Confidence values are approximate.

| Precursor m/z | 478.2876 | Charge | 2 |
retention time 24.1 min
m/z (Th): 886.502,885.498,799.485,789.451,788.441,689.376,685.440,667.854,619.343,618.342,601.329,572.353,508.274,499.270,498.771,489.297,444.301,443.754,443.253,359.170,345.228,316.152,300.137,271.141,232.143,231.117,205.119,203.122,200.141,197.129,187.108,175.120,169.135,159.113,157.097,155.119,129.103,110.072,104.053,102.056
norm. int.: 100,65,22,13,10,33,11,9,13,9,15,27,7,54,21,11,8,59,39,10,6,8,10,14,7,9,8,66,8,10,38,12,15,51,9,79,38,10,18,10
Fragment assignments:
129.10,a2
572.35,y5
799.49,y7
271.14,b3
175.12,y1
685.44,y6
157.10,b2
444.30,y4
232.14,y2
345.23,y3
Peptide matches:
* GVNLQVIGR [0.90]
PTMs: none
Molecular formula: C41H74N14O12
Theoretical neutral mass: 954.5611 Da
Share of listed intensity explained: 16%
Cleavages seen: 7 of 8
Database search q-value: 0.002
Protein: D-3-phosphoglycerate dehydrogenase (SAMN02745219_03140, A0A1M6LFM6)
Measured neutral mass: 954.561 Da
Cleavage: one end was not made by the enzyme

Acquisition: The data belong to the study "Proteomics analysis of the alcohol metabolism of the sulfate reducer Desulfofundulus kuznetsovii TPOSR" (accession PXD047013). Sample source (organism): Desulfofundulus sp. TPOSR. Experimental condition: strain: TPOSR (DSM 110707); genome: GCF_011393055.1; material: cells; treatment: lactate (20 mM) as electron donor; time: mid-exponential phase. The protease used was trypsin. Which instrument and fragmentation? Orbitrap Exploris 480 and HCD.